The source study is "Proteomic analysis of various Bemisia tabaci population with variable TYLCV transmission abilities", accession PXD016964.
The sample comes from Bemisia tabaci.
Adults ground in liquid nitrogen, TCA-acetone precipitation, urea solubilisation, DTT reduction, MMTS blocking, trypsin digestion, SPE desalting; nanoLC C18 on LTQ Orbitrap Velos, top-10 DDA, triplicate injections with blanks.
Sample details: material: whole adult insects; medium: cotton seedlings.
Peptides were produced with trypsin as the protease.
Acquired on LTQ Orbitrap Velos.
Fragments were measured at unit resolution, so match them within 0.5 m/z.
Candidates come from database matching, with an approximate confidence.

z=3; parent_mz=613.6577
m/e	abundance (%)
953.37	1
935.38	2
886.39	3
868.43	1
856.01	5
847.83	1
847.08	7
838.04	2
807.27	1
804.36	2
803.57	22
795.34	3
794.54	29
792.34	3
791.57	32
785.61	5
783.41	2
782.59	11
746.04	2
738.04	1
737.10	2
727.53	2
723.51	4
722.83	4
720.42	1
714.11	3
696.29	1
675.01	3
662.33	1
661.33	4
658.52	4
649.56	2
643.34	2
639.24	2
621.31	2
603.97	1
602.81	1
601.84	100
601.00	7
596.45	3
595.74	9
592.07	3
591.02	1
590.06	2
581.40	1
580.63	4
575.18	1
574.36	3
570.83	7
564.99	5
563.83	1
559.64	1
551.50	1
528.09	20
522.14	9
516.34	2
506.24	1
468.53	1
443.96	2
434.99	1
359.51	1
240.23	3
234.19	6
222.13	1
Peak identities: y(2) at 234.19, y(6) at 661.33, y(8) at 886.39, y(8)^2+ at 443.96, y(11)^2+ at 601.00, y(12)^2+ at 658.52, y(13)^2+ at 722.83, y(14)^2+ at 791.57, y(14)^3+ at 528.09, b(10)^2+ at 590.06, b(13)^2+ at 746.04, b(14)^2+ at 803.57, y(14)-H2O^2+ at 782.59, y(14)-H2O^3+ at 522.14, b(2)-H2O at 240.23, b(14)-H2O^2+ at 794.54, y(6) 13C at 662.33
Peptide matches:
#1 EKHEDVSKPKPSKDSK, probability 99%
Chemical formula: C78H131N23O28
Precursor mass error: -1.2 ppm
Matched intensity: 43%
Bonds covered: 8 of 15
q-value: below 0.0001
Protein's organism: Bemisia tabaci
Observed mass: 1837.951 Da
Residues the ladder does not order: E1-K2, V6-K8, P9-K10, P11-K13, S15-K16